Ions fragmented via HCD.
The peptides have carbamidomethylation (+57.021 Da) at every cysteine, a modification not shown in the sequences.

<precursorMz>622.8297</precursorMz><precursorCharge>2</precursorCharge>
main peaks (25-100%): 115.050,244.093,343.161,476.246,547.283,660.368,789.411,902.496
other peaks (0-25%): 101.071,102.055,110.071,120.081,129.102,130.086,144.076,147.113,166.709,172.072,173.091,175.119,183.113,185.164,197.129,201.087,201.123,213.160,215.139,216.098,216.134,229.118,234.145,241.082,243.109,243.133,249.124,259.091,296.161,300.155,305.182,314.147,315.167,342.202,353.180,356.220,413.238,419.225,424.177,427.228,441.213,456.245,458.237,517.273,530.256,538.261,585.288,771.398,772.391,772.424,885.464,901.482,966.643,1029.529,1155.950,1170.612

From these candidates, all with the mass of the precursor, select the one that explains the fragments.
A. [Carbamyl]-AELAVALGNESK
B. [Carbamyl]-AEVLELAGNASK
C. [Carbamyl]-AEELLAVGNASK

B - [Carbamyl]-AEVLELAGNASK. Count the b and y ions that match: 4 for A, 14 for B and 7 for C.

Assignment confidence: 0.99
Peak annotations: 102.055 [Imm-E] | 115.050 [b1] | 129.102 [y1-H2O] | 130.086 [y1-NH3] | 144.076 [int(GN-CO)] | 147.113 [y1] | 172.072 [int(GN)] | 185.164 [int(VL-CO)] | 201.123 [int(EV-CO)] | 213.160 [int(VL)] | 215.139 [int(LE-CO)] | 216.098 [a2] | 216.134 [y2-H2O] | 229.118 [int(EV)] | 234.145 [y2] | 243.109 [int(AGN)] | 243.133 [int(LE)] | 244.093 [b2] | 305.182 [y3] | 314.147 [int(AGNA)] | 315.167 [a3] | 342.202 [int(EVL)] | 343.161 [b3] | 356.220 [int(LEL)] | 419.225 [y4] | 456.245 [b4] | 458.237 [y5-H2O] | 476.246 [y5] | 530.256 [y6-NH3] | 547.283 [y6] | 585.288 [b5] | 660.368 [y7] | 771.398 [y8-H2O] | 772.391 [y8-NH3] | 789.411 [y8] | 885.464 [y9-NH3] | 902.496 [y9]